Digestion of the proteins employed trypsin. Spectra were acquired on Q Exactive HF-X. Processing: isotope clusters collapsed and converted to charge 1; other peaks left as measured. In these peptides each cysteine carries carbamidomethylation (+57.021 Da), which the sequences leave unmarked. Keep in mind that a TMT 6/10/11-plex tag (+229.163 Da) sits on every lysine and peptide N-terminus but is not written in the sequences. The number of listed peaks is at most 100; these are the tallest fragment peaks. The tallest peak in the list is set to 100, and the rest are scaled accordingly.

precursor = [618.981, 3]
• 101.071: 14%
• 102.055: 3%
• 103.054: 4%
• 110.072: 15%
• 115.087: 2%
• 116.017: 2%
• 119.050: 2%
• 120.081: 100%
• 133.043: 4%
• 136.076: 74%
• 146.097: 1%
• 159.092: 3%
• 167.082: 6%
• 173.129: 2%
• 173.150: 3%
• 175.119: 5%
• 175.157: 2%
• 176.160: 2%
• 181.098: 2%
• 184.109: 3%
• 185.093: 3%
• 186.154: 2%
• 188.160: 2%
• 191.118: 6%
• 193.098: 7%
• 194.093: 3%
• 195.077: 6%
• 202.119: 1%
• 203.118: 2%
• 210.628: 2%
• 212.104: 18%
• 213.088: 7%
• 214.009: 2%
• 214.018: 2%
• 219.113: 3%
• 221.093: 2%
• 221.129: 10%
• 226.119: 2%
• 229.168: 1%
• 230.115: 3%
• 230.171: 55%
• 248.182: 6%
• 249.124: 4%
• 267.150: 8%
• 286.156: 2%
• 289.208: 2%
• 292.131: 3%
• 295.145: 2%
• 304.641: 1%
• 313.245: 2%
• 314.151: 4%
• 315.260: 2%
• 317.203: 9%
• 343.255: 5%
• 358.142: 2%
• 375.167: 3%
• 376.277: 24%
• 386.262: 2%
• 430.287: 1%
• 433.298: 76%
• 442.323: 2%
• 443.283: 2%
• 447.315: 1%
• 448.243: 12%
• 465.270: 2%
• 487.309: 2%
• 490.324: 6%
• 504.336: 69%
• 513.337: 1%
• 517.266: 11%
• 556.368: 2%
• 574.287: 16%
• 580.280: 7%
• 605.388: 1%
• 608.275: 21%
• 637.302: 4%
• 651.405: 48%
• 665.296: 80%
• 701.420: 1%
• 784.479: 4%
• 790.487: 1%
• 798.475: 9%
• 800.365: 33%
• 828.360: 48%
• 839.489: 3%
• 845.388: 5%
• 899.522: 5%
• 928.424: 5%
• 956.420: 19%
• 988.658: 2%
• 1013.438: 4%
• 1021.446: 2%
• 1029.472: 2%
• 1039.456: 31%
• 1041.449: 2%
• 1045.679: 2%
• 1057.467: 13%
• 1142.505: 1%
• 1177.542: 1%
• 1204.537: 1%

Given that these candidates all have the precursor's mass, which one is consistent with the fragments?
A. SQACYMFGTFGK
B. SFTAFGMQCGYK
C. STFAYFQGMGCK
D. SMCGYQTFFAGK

Option: D; peptide: SMCGYQTFFAGK.

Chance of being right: 0.99
Annotation: 101.07: immonium Q | 120.08: immonium F | 133.04: immonium C(cam) | 136.08: immonium Y | 191.12: int. FA-CO | 193.10: int. GY-CO | 202.12: int. QT-CO | 212.10: int. QT-H2O | 219.11: int. FA | 221.09: int. GY | 221.13: int. TF-CO | 230.12: int. QT | 230.17: cleaved tag | 249.12: int. TF | 267.15: int. FF-CO | 289.21: a_1 | 292.13: int. YQ | 295.15: int. FF | 317.20: b_1 | 376.28: y_1 | 433.30: y_2 | 448.24: b_2 | 487.31: y_3-NH3 | 504.34: y_3 | 580.28: a_3 | 608.28: b_3 | 637.30: a_4 | 651.41: y_4 | 665.30: b_4 | 798.48: y_5 | 800.37: a_5 | 828.36: b_5 | 899.52: y_6 | 928.42: a_6 | 956.42: b_6 | 1029.47: a_7 | 1039.46: b_7-H2O | 1057.47: b_7 | 1204.54: b_8